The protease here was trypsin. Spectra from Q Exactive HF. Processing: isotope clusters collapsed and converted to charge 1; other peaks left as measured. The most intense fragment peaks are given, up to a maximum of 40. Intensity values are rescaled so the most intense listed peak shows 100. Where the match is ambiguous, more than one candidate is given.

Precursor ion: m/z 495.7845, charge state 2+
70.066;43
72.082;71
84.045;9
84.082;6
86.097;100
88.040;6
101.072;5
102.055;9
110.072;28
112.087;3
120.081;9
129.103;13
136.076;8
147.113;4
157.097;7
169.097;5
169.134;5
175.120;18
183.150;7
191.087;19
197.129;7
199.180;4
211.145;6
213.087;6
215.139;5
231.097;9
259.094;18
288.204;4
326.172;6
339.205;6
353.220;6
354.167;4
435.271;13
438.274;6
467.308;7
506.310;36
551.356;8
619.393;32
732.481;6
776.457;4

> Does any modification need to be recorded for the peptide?
No modifications to list.

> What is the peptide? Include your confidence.
EEILAFLR (secure)

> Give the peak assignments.
imm(E-H2O) at 84.05, imm(L/I) at 86.10, a1+ at 102.06, imm(R-NH3) at 112.09, imm(F) at 120.08, y1+ at 175.12, a2+ at 231.10, b2+ at 259.09, y2+ at 288.20, b3-H2O+ at 354.17, y3+ at 435.27, y4+ at 506.31, y5+ at 619.39, y6+ at 732.48